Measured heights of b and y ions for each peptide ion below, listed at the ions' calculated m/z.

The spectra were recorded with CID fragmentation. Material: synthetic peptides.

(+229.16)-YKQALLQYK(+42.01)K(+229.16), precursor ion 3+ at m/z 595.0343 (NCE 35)
376.276;1.00[y1+]  704.414;0.89[b9++]  546.381;0.80[y2+]  537.829;0.73[b7++]  619.361;0.69[b8++]  709.445;0.68[y3+]
473.800;0.61[b6++]  417.258;0.40[b5++]  837.503;0.36[y4+]  419.255;0.27[y4++]  475.797;0.26[y5++]  833.508;0.20[b5+]
720.424;0.19[b4+]  946.592;0.19[b6+]  521.328;0.17[b2+]  695.935;0.17[y9++]  355.226;0.16[y3++]  950.587;0.11[y5+]
1074.651;0.09[b7+]  360.716;0.08[b4++]  532.339;0.06[y6++]  649.387;0.06[b3+]  273.694;0.05[y2++]  188.642;0.02[y1++]
325.197;0.02[b3++]  631.887;0.02[y8++]  1063.671;0.02[y6+]  1237.714;0.02[b8+]  393.234;0.01[b1+]

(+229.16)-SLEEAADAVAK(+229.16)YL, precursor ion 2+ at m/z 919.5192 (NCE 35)
772.440;1.00[b11++]  853.972;0.82[b12++]  945.473;0.68[b7+]  893.566;0.60[y6+]  688.371;0.31[b4+]  723.460;0.29[y4+]
759.409;0.27[b5+]  1115.578;0.25[b9+]  1150.667;0.23[y9+]  559.329;0.22[b3+]  1016.510;0.21[b8+]  1079.630;0.18[y8+]
830.446;0.17[b6+]  1008.593;0.17[y7+]  1279.710;0.17[y10+]  822.529;0.14[y5+]  652.423;0.13[y3+]  1186.615;0.13[b10+]
430.286;0.07[b2+]  1408.752;0.07[y11+]  317.202;0.05[b1+]  1521.836;0.05[y12+]  761.422;0.03[y12++]  704.880;0.02[y11++]
504.800;0.01[y7++]  640.358;0.01[y10++]

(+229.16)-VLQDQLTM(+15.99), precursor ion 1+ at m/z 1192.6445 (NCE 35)
685.408;1.00[b4+]  926.551;0.97[b6+]  1027.599;0.91[b7+]  813.467;0.51[b5+]  570.381;0.17[b3+]  864.413;0.10[y7+]
442.323;0.08[b2+]  623.271;0.01[y5+]  751.329;0.01[y6+]

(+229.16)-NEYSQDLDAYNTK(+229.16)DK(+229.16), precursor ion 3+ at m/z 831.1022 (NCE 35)
649.379;1.00[y7++]  1058.515;0.74[b14++]  1194.548;0.58[b8+]  763.435;0.51[y9++]  966.437;0.47[b6+]  376.276;0.37[y1+]
1010.025;0.27[y13++]  473.256;0.16[b2+]  928.494;0.16[y12++]  636.319;0.15[b3+]  1001.002;0.13[b13++]  949.608;0.12[y4+]
613.861;0.11[y6++]  1074.547;0.11[y14++]  1063.651;0.10[y5+]  532.329;0.08[y5++]  723.351;0.08[b4+]  475.308;0.07[y4++]
706.893;0.07[y8++]  820.948;0.07[y10++]  851.410;0.07[b5+]  1265.585;0.07[b9+]  344.213;0.06[b1+]  491.303;0.06[y2+]
848.561;0.06[y3+]  1079.521;0.05[b7+]  1226.714;0.05[y6+]  1428.648;0.04[b10+]  884.978;0.03[y11++]  1297.752;0.03[y7+]
1643.739;0.03[b12+]  424.784;0.02[y3++]  1412.779;0.02[y8+]  1542.691;0.02[b11+]  1525.863;0.01[y9+]

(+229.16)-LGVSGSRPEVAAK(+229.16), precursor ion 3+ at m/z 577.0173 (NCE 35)
693.899;1.00[y12++]  443.769;0.77[b7++]  843.514;0.64[y6+]  556.817;0.54[b9++]  518.350;0.39[y3+]  617.418;0.38[y4+]
615.854;0.32[y10++]  447.313;0.25[y2+]  499.344;0.22[b3+]  376.276;0.18[y1+]  343.254;0.14[b1+]  665.388;0.12[y11++]
730.430;0.11[b6+]  643.398;0.10[b5+]  400.276;0.09[b2+]  641.869;0.09[b11++]  677.388;0.09[b12++]  422.260;0.07[y6++]
500.311;0.07[y7++]  586.376;0.07[b4+]  492.295;0.06[b8++]  606.351;0.06[b10++]  746.461;0.04[y5+]  543.827;0.02[y8++]
572.338;0.02[y9++]  886.531;0.02[b7+]  1230.700;0.02[y10+]